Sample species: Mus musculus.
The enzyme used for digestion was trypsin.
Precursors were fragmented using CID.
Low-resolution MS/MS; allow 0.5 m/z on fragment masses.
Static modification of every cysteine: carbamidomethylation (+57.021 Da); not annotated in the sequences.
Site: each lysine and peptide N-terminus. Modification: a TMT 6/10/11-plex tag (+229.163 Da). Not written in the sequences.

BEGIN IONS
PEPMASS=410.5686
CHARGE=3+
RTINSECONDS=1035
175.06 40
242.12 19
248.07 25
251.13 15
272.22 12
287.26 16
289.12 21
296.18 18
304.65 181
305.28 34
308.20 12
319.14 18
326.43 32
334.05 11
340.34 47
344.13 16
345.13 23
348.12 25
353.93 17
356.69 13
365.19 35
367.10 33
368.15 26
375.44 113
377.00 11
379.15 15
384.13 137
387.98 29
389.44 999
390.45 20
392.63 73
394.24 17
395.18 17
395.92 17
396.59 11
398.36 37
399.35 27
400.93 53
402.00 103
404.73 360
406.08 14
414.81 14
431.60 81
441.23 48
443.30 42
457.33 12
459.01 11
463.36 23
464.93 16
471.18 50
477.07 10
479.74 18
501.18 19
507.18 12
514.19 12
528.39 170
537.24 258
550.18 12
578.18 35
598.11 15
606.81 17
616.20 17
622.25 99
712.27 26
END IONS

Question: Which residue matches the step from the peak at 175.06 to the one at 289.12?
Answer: Spacing 114.06 -> asparagine (N), residue mass 114.04.

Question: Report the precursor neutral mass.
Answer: Subtract 1.00728 from the m/z and multiply the result by 3: 1228.684 Da.

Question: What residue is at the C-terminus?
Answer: Arginine, symbol R.

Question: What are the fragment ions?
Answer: 175.06 = y1 +R; 289.12 = y2 +N; 402.00 = y3 +L; 443.30 = y7²⁺; 345.13 = b1 +D; 471.18 = b6²⁺; 528.39 = b7²⁺ +N; 384.13 = y3-H2O; 404.73 = precursor-H2O³⁺

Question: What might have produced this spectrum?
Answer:
* DRNNVLNR 0.98